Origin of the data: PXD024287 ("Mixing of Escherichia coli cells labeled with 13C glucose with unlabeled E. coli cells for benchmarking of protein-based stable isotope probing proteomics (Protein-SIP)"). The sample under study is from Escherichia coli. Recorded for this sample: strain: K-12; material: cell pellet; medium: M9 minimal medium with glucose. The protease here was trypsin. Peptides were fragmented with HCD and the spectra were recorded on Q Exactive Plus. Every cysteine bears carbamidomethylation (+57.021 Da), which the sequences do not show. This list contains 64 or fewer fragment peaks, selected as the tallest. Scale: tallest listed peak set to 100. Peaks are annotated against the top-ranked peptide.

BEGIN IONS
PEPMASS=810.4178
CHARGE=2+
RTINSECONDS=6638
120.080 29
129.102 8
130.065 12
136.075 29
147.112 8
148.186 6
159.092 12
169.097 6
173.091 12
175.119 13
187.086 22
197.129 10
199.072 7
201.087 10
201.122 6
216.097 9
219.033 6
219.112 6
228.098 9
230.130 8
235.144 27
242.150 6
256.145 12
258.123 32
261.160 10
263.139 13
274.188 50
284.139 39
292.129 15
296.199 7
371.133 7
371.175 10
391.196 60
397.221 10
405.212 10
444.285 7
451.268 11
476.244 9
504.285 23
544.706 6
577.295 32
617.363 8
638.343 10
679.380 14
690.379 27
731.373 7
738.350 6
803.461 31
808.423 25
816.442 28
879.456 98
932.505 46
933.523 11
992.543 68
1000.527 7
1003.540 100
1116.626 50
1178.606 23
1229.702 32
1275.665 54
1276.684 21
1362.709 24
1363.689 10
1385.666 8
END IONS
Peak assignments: 175.119 = y(1) | 451.268 = y(3) | 679.380 = y(5) | 808.423 = y(6) | 879.456 = y(7) | 992.543 = y(8) | 1178.606 = y(9) | 1275.665 = y(10) | 638.343 = y(10)++ | 1362.709 = y(11) | 258.123 = b(2) | 230.130 = a(2) | 371.175 = internal WSP | 397.221 = internal PWI | 136.075 = Imm-Y | 159.092 = Imm-W
Plausible peptides: {"AWSPWIAELDIYR": "near certain"}
Formula: C78H110N18O20 | Precursor error: +4.1 ppm | Intensity explained: 33% | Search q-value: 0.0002 | Source protein: Enterobactin synthase component F (entF, Q8XBV9) | Residues: 1254-1266 | Taxon: Escherichia coli